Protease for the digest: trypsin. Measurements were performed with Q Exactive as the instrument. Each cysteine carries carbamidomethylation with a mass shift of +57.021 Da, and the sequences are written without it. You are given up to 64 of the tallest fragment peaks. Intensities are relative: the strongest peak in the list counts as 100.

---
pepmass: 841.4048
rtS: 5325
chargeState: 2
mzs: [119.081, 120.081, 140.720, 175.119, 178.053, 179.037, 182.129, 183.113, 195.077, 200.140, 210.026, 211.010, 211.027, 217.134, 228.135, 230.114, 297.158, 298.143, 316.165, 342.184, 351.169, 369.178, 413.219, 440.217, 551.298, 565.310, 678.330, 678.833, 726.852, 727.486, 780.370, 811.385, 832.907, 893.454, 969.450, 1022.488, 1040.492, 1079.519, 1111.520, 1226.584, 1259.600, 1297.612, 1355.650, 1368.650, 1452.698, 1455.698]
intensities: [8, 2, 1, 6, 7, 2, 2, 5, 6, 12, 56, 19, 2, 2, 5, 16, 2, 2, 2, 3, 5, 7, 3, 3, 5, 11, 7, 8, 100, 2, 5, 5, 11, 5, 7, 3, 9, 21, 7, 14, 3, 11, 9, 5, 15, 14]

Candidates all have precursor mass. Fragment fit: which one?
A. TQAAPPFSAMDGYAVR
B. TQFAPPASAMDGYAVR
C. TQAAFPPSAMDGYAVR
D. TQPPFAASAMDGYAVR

Final answer: D, TQPPFAASAMDGYAVR.

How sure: 99%
Fragment annotation:
| m/z | ion |
|---|---|
| 120.081 | imm F |
| 175.119 | y1 |
| 230.114 | b2 |
| 316.165 | internal PFA |
| 342.184 | internal PPF |
| 413.219 | internal PPFA |
| 565.310 | y5 |
| 678.330 | y13^2 |
| 678.833 | y13^2 iso1 |
| 726.852 | y14^2 |
| 811.385 | y7 |
| 969.450 | y9 |
| 1022.488 | y10-18 |
| 1040.492 | y10 |
| 1111.520 | y11 |
| 1355.650 | y13 |
| 1452.698 | y14 |